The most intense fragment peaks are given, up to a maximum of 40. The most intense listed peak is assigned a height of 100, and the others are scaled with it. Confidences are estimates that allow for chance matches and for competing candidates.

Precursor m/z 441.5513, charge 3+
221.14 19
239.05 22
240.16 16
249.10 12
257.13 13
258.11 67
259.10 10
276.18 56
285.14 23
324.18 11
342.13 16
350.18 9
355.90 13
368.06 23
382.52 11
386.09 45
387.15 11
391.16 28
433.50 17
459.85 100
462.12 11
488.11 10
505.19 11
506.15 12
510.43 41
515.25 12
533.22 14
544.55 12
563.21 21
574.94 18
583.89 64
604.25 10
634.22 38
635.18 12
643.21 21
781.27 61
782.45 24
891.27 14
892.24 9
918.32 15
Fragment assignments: 258.11 = y2-H2O, 276.18 = y2, 391.16 = y3, 459.85 = y8++, 462.12 = y4, 510.43 = y9++, 515.25 = b10-H2O++, 563.21 = y5, 583.89 = y10++, 634.22 = y6, 635.18 = y6 iso1, 781.27 = y7, 782.45 = y7 iso1, 918.32 = y8
First choice: GVFTHFATADEK (99%)
Modifications: none
Monoisotopic mass: 1321.6303 Da
Precursor error: +1.4 ppm
Share of listed intensity explained: 58%
Cleavages seen: 9 of 11
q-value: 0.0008
From protein: Alanine racemase 1 (alr1, P10725)
Location: 163-174

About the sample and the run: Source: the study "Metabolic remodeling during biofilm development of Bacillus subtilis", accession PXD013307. organism=Bacillus subtilis subsp. subtilis NCIB 3610 = ATCC 6051 = DSM 10. Recorded for this sample: strain: NCIB 3610; material: pellicle biofilm cells; time: 32 h. Digested with trypsin. Fragmentation used: HCD. Fragment tolerance: 0.5 m/z.